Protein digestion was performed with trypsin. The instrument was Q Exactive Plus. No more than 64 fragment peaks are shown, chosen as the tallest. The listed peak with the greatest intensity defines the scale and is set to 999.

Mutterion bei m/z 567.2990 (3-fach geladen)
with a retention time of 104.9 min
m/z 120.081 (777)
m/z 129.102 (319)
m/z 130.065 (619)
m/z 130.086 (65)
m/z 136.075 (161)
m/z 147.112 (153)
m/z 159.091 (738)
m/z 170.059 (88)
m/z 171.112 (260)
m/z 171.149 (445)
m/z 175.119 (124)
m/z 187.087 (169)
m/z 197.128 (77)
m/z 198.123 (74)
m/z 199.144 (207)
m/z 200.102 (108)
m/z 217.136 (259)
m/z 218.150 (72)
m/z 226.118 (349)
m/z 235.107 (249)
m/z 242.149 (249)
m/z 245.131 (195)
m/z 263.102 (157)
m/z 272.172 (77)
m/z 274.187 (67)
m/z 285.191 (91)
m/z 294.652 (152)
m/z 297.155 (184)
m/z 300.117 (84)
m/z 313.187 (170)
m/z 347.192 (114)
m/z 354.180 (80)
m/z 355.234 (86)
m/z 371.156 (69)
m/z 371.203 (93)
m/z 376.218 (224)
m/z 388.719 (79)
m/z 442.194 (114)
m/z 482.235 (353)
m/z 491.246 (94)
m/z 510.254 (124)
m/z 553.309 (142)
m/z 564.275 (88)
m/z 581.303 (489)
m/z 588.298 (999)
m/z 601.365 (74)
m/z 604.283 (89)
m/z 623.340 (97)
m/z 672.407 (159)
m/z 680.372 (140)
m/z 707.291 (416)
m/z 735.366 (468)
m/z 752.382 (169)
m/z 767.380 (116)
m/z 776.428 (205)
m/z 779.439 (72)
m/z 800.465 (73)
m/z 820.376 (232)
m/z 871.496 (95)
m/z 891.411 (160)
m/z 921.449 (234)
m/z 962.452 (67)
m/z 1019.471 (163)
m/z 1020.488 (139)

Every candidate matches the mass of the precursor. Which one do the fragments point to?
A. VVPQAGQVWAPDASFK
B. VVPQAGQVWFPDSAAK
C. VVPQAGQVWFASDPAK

Choice B, VVPQAGQVWFPDSAAK.

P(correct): 99%
Peak annotations:
y_1 147.112
y_2 218.150
y_4 376.218
y_5 491.246
y_6 588.298
y_6^2 294.652
y_7 735.366
y_8 921.449
b_2 199.144
b_7 680.372
b_8 779.439
y_1-H2O 129.102
y_1-NH3 130.086
a_2 171.149
int(PQA) 297.155
int(PDS) 300.117
int(PDSA) 371.156
int(PDSAA) 442.194
int(PQAGQ) 482.235
int(PQAGQV) 581.303
F immonium 120.081
W immonium 159.091
Probably mixed in: FKFPQDSVELYAEK, charge 3, m/z 567.62; its peaks: y_3 347.192, y_4 510.254, y_5 623.340, y_6 752.382